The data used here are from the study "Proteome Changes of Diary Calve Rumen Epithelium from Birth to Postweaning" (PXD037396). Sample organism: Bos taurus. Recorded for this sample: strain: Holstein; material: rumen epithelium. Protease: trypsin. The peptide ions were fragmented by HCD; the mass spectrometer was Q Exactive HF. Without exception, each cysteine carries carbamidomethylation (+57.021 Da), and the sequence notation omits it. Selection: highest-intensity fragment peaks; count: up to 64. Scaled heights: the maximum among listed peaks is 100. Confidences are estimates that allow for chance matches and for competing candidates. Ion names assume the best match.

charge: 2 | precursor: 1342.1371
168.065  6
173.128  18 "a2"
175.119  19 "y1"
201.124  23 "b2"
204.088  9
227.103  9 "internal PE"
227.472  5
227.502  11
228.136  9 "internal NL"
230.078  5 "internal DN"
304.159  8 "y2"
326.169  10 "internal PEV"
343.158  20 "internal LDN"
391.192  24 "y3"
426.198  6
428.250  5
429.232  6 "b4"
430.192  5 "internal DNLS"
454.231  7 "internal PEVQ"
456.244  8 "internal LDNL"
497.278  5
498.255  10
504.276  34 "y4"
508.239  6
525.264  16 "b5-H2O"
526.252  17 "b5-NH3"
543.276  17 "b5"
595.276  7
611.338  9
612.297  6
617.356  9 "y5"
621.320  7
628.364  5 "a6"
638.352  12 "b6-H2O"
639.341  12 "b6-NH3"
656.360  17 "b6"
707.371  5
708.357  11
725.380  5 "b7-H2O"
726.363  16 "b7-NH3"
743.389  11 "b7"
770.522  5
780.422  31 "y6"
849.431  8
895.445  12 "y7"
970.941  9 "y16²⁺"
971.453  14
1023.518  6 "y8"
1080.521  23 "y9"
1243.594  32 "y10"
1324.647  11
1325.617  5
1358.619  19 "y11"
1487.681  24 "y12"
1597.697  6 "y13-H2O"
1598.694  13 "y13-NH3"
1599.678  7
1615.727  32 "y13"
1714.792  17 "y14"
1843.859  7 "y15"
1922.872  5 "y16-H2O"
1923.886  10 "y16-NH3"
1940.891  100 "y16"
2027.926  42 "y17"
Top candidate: TVLDNLSPEVQEDYGQDYILSER
How sure: 0.99
Modified residues: none
Formula: C116H179N29O44
Backbone bonds with an ion: 20 of 22
Protein: 17-beta hydroxysteroid dehydrogenase 2 (HSD17B2, Q0PHW6)
Position in protein: 283-305
Organism: Bos taurus
Neutral mass: 2682.260 Da
Residues the ladder does not order: T1-V2, L3-D4